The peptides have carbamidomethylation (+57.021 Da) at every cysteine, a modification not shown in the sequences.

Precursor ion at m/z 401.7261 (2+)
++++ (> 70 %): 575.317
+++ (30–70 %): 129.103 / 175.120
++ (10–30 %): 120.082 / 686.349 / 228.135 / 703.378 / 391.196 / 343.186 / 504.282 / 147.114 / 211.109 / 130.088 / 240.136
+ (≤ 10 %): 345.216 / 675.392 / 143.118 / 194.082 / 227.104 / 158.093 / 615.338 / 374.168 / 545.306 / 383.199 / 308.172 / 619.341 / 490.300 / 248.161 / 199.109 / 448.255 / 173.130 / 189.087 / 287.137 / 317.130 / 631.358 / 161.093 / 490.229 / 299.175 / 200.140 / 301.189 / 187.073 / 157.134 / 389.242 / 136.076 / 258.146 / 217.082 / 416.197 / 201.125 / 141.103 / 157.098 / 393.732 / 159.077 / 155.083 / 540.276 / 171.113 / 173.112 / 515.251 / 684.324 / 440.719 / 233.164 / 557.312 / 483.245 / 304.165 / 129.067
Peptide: VQALSER (near certain)
Modifications: none
Theoretical neutral mass: 801.4345 Da
Share of listed intensity explained: 54%
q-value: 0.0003
Peak identities: y1-NH3 = 158.093; int(LS-CO) = 173.130; y1 = 175.120; int(SE-CO) = 189.087; a2 = 200.140; int(LS) = 201.125; b2-NH3 = 211.109; int(SE) = 217.082; b2 = 228.135; y2-NH3 = 287.137; b3 = 299.175; y2 = 304.165; y6-H2O++ = 343.186; y3-NH3 = 374.168; y3 = 391.196; y4 = 504.282; y5-H2O = 557.312; y5 = 575.317; y6-NH3 = 686.349; y6 = 703.378

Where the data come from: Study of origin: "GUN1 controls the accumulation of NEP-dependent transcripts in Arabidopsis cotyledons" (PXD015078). The sample was sourced from Arabidopsis thaliana. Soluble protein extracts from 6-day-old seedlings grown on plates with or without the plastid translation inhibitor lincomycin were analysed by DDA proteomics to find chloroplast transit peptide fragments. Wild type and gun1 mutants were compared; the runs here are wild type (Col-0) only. Sample conditions: strain: Col-0; genotype: wild type; material: seedlings (cotyledons); treatment: lincomycin; time: 6 days after sowing; extract: soluble protein fraction. Protein cleavage by trypsin. The experiment used Q Exactive as its mass spectrometer.